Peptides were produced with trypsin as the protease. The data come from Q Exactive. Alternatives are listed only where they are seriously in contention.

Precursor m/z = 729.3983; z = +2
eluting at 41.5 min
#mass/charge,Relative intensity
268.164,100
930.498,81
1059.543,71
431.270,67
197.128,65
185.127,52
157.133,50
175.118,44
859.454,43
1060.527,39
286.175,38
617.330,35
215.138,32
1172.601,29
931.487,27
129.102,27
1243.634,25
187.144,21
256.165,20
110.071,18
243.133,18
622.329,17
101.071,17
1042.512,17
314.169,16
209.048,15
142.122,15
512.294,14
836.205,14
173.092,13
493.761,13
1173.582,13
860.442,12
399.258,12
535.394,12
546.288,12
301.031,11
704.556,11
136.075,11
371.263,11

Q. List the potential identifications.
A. {"LTALEAELADKQR": 0.99}

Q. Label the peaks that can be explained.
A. imm(Q) 101.071, internal-AL-CO 157.133, internal-TA 173.092, y1 175.118, internal-AL 185.127, a2 187.144, b2-H2O 197.128, b2 215.138, internal-LE 243.133, b3-H2O 268.164, b3 286.175, internal-ALE 314.169, a4 371.263, b4 399.258, y3 431.270, y4 546.288, y5 617.330, y11 2+ 622.329, y7 859.454, y8 930.498, y9-NH3 1042.512, y9 1059.543

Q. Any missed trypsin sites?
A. 1 altogether: after K11.